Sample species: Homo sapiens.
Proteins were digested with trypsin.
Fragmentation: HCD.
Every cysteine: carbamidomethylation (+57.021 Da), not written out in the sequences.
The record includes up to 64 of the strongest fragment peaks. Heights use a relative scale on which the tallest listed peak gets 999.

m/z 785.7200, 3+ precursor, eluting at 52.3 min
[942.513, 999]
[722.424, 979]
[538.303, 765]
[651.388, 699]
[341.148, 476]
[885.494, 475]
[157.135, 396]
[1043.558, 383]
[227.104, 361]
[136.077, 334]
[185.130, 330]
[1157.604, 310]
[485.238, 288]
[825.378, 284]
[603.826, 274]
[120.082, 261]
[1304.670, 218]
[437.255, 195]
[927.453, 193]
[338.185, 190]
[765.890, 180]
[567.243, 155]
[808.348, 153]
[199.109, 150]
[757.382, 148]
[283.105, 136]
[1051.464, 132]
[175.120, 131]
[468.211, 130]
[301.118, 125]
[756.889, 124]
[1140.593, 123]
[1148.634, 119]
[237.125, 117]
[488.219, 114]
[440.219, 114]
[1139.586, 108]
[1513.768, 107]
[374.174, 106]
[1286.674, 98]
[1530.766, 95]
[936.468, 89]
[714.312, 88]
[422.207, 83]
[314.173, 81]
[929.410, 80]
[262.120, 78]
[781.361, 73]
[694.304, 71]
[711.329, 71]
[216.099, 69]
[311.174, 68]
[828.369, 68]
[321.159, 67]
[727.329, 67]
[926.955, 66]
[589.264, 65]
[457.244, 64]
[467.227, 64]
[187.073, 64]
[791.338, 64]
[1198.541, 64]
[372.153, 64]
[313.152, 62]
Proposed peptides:
1. ALEGNPENPEFNTGYAITVYR 99%
Mods: none | Elemental formula: C105H155N27O35 | Mass error: +8.6 ppm | Share of listed intensity explained: 88% | Bond coverage: 16 of 20 | Protein's organism: Homo sapiens | Stretches of unproven order: A1-L2, G4-N5, P6-E7, P9-E10
Peak labels: 120.082 [immonium F]; 136.077 [immonium Y]; 157.135 [a2]; 175.120 [y1]; 185.130 [b2]; 187.073 [EG internal]; 199.109 [PE-CO internal]; 216.099 [NT internal]; 227.104 [PE internal]; 262.120 [FN internal]; 283.105 [EGN-H2O internal]; 301.118 [EGN internal]; 314.173 [b3]; 321.159 [y2-NH3]; 338.185 [y2]; 341.148 [NPE internal]; 374.174 [PEF internal]; 437.255 [y3]; 457.244 [a5]; 467.227 [b5-H2O]; 468.211 [b5-NH3]; 485.238 [b5]; 488.219 [NPEF internal]; 538.303 [y4]; 567.243 [PENPE internal]; 589.264 [PEFNT internal]; 651.388 [y5]; 694.304 [b7-NH3]; 711.329 [b7]; 714.312 [PENPEF internal]; 722.424 [y6]; 756.889 [y13-H2O²⁺]; 757.382 [y13-NH3²⁺]; 765.890 [y13²⁺]; 808.348 [b8-NH3]; 825.378 [b8]; 885.494 [y7]; 926.955 [y16-H2O²⁺]; 927.453 [y16-NH3²⁺]; 942.513 [y8]; 1043.558 [y9]; 1139.586 [y10-H2O]; 1140.593 [y10-H2O isotope]; 1157.604 [y10]; 1198.541 [b11]; 1286.674 [y11-H2O]; 1304.670 [y11]; 1530.766 [y13]